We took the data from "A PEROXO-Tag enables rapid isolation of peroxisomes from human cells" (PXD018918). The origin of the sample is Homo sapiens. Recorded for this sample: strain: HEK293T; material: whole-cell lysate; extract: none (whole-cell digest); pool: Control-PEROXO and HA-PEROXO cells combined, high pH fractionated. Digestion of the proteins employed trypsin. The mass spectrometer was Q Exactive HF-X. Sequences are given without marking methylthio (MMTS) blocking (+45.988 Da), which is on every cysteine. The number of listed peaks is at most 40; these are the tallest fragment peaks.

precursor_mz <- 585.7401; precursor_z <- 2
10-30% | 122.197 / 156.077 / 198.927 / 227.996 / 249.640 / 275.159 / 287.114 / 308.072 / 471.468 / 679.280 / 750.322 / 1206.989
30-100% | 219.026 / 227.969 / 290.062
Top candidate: CSALATQYMH
Estimated probability: 0.99
Chemical formula: C48H75N13O15S3
Explained intensity: 45%
Bond coverage: 5 of 9
Labelled peaks:
ion	m/z
y1 +H	156.077
y2 +M	287.114
y5 +TQY	679.280
y6 +A	750.322
b3 +CSA	308.072
b2-18	219.026
b3-18	290.062